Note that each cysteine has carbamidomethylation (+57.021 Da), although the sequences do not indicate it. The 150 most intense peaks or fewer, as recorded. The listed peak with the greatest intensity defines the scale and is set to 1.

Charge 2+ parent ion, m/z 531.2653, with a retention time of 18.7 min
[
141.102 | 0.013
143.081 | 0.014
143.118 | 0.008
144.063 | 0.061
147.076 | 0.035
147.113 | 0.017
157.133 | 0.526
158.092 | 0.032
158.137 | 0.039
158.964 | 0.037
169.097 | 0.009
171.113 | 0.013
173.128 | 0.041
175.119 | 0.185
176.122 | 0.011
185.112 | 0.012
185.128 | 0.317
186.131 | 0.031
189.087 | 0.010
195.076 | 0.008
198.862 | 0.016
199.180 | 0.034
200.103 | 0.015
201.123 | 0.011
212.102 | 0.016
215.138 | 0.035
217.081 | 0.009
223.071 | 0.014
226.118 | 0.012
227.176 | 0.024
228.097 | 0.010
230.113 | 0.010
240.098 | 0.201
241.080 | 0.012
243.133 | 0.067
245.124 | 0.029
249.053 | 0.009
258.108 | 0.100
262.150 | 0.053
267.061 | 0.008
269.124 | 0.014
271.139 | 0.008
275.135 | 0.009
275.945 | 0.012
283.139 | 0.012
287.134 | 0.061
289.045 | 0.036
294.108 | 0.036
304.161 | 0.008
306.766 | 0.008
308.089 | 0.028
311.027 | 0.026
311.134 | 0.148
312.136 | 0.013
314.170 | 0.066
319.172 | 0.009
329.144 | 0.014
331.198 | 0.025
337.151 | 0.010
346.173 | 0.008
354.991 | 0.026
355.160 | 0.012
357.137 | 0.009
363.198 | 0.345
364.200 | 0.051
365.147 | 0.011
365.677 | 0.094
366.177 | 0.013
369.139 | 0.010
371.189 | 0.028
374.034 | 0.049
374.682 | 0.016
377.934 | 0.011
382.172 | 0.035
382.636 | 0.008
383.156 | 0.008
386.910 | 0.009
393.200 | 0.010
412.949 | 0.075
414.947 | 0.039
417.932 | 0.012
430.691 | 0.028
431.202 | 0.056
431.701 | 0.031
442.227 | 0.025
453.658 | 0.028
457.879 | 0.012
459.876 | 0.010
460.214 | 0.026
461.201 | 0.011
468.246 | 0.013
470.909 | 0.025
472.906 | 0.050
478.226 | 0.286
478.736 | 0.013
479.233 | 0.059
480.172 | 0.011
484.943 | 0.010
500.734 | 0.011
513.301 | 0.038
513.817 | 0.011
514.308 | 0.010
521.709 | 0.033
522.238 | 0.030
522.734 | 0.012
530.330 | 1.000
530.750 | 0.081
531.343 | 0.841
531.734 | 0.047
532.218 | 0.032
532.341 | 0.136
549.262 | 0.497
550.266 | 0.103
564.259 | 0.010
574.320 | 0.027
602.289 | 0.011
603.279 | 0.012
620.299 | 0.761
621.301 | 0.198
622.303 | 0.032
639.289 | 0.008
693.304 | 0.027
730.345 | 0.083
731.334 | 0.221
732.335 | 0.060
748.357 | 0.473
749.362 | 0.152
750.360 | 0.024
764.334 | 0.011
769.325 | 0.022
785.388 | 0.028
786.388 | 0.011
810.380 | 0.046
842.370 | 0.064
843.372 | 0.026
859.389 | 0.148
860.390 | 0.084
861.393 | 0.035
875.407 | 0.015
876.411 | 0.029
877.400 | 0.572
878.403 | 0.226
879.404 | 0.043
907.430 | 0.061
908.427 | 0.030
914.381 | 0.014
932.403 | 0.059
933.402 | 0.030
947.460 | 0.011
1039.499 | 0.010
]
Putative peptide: ALEQAADTSR
Probability: 99%
Competing matches: none in contention
PTMs: none | Formula: C42H72N14O18 | Precursor mass error: +1.1 ppm | Share of listed intensity explained: 61% | Bonds covered: 8 of 9 | From protein: Cell cycle and apoptosis regulator protein 2 (CCAR2, Q8N163) | Location: 470-479 | Taxon: Homo sapiens | Precursor neutral mass: 1060.516 Da
Peak identities: 143.08 AA internal, 157.13 a2, 158.09 y1-17, 158.14 a2 isotope, 175.12 y1, 176.12 y1 isotope, 185.13 b2, 186.13 b2 isotope, 189.09 TS internal, 200.10 QA internal, 215.14 LE-28 internal, 217.08 DT internal, 230.11 EQ-28 internal, 240.10 EQ-18 internal, 243.13 LE internal, 245.12 y2-17, 258.11 EQ internal, 262.15 y2, 271.14 QAA internal, 275.14 y5^2+, 311.13 EQA-18 internal, 312.14 EQA-18 internal isotope, 314.17 b3, 329.14 EQA internal, 346.17 y3-17, 363.20 y3, 364.20 y3 isotope, 365.68 y7-18^2+, 366.18 y7-18^2+ isotope, 374.68 y7^2+, 430.69 y8-17^2+, 442.23 b4, 460.21 y4-18, 461.20 y4-17, 478.23 y4, 479.23 y4 isotope, 549.26 y5, 550.27 y5 isotope, 602.29 y6-18, 620.30 y6, 621.30 y6 isotope, 622.30 y6 2nd isotope, 730.35 y7-18, 731.33 y7-17, 732.34 y7-17 isotope, 748.36 y7, 749.36 y7 isotope, 750.36 y7 2nd isotope, 859.39 y8-18, 860.39 y8-18 isotope, 861.39 y8-18 2nd isotope, 877.40 y8, 878.40 y8 isotope, 879.40 y8 2nd isotope

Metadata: Derived from Homo sapiens. Recorded for this sample: material: cells; genotype: transient expression of FLAG-hAha1 Y223E and Y223F mutants; extract: anti-FLAG immunoprecipitate; mixed pull-downs: Aha1 Y223E vs Aha1 Y223F. Dissociation method: HCD.